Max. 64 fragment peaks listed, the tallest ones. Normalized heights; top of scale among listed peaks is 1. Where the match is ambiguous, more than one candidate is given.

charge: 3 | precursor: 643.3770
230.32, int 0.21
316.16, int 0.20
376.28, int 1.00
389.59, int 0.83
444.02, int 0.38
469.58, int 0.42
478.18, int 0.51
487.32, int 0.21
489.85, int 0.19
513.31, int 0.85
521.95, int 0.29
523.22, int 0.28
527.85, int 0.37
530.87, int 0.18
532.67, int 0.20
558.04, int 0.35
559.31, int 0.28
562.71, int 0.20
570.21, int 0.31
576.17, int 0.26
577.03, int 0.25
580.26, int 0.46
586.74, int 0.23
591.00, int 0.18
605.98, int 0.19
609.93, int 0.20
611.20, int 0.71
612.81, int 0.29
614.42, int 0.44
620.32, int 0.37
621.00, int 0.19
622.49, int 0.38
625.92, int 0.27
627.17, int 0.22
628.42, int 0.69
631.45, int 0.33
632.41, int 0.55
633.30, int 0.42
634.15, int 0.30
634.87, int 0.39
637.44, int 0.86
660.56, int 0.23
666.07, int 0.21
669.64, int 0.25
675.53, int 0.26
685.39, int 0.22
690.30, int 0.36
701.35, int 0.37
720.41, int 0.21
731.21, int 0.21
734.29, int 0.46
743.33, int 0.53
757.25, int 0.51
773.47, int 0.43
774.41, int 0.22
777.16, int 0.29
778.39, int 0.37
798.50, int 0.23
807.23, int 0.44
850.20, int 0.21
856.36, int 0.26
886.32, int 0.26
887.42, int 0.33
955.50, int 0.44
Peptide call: (tmt)-TIDTLLSVVEDHK(tmt) - secure
Mods: a TMT 6/10/11-plex tag on the N-terminus and a TMT 6/10/11-plex tag on K13
Monoisotopic mass: 1927.1032 Da
Mass error: +3.1 ppm
Intensity explained: 35%
Backbone bonds with an ion: 11 of 12
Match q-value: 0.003
Protein match: Importin-7 (IPO7, O95373)
Position in protein: 614-626
Taxon: Homo sapiens
Precursor neutral mass: 1927.109 Da
Termini: one end was not made by the enzyme
Order not shown by the fragments: T1-I2
Identified fragments: y1 at 376.28; y2 at 513.31; y3 at 628.42; y4 at 757.25; y5 at 856.36; y6 at 955.50; y7++ at 521.95; y9++ at 634.87; y10++ at 685.39; y11++ at 743.33; b3 at 559.31; b5 at 773.47; b6++ at 444.02; b7++ at 487.32; b12++ at 777.16; precursor-H2O+++ at 637.44; b5 M+1 at 774.41

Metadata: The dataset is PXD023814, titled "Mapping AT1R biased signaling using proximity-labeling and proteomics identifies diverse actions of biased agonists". The biological source of the sample is Homo sapiens. Experimental condition: material: cells (streptavidin-enriched proximity-labeled proteins); genotype: doxycycline-inducible AT1R-APEX overexpression; extract: biotin-streptavidin enrichment; method: TMT multiplexed labeling, Orbitrap. Digestion was done with trypsin. Ion dissociation was performed by CID. MS2 resolution: low (0.5 m/z tolerance).